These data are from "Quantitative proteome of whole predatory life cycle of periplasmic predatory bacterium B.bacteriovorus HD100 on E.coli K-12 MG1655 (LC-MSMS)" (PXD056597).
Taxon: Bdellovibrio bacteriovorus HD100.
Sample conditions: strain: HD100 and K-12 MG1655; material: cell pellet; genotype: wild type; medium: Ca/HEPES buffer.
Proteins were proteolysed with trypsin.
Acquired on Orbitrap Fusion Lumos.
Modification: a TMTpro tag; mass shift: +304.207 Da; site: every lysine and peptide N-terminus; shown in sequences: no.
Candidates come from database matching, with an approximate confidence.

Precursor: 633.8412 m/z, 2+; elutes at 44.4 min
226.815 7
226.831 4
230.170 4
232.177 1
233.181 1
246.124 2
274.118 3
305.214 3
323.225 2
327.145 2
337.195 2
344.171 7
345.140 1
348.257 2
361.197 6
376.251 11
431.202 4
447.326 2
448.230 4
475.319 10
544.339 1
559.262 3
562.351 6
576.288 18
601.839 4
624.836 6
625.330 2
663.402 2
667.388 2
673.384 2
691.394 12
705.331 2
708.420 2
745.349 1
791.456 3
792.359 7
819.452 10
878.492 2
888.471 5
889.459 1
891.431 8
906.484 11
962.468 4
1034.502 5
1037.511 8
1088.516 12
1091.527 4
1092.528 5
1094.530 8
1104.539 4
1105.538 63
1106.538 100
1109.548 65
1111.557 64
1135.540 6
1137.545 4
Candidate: AVSEQSWR (high, 99%)
Modifications: only the fixed ones
Monoisotopic mass: 1265.6689 Da
Bonds covered: 6 of 7
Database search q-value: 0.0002
Protein: Thiamine ABC transporter (thiB, Q6MQ87)
Taxon: Bdellovibrio bacteriovorus
Measured neutral mass: 1265.668 Da
Ions assigned:
- y2, 361.20
- y3, 448.23
- y4, 576.29
- y5, 705.33
- y6, 792.36
- y7, 891.43
- b1, 376.25
- b2, 475.32
- b3, 562.35
- b4, 691.39
- b5, 819.45
- b6, 906.48
- y2-NH3, 344.17
- y3-NH3, 431.20
- y4-NH3, 559.26
- b3-H2O, 544.34
- b4-H2O, 673.38
- b6-H2O, 888.47
- b6-NH3, 889.46
- a1, 348.26
- a2, 447.33
- a4, 663.40
- a5, 791.46
- a6, 878.49
- precursor-H2O^2+, 624.84
- precursor-NH3^2+, 625.33
- int SEQ, 345.14
- cleaved tag, 305.21